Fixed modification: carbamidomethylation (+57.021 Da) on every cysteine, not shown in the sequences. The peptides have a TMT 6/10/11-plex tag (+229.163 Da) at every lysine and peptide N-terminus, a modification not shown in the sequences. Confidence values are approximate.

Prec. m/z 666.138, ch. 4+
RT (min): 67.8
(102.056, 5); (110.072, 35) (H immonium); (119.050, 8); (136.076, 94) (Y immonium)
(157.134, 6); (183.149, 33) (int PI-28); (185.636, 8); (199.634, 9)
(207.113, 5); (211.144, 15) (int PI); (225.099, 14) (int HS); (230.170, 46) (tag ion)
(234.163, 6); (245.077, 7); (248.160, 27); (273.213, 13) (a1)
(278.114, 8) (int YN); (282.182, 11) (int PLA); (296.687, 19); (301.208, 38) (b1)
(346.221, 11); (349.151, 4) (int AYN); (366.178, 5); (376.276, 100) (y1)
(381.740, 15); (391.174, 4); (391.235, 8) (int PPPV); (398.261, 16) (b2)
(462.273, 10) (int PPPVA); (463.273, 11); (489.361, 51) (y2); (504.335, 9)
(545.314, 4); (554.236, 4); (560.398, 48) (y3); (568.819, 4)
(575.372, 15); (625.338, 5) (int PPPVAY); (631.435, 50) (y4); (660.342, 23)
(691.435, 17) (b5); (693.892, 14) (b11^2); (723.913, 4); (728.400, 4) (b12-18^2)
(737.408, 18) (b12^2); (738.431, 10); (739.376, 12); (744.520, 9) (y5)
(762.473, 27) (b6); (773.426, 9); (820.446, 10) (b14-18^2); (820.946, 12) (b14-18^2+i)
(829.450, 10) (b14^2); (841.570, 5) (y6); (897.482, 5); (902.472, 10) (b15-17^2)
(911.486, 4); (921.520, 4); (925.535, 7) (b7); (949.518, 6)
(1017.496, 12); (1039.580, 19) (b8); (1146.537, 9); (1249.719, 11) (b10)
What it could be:
1. APPPVAYNPIHSPSYPLAAIK, probability 99%
Mods: only the fixed ones
Monoisotopic mass: 2660.5096 Da
Source protein: Synaptopodin-2 (Synpo2, Q91YE8)
Residues: 912-932
Neutral mass: 2660.523 Da
Looks chimeric with: SIDDLEDELYAQK, 3+, precursor 666.36. Ions: y2 504.335, b3 545.314, y3 575.372, b4 660.342, y4 738.431, b5 773.426, b7 1017.496, b8 1146.537

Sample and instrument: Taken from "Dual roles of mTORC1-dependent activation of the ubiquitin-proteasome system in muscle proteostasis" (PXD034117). Sampled organism(s): Mus musculus. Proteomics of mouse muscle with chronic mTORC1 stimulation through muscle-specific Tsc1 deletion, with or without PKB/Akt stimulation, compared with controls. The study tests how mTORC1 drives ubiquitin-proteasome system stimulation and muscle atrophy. The sample: material: skeletal muscle. Proteins were digested with trypsin. Data acquired on Q Exactive HF.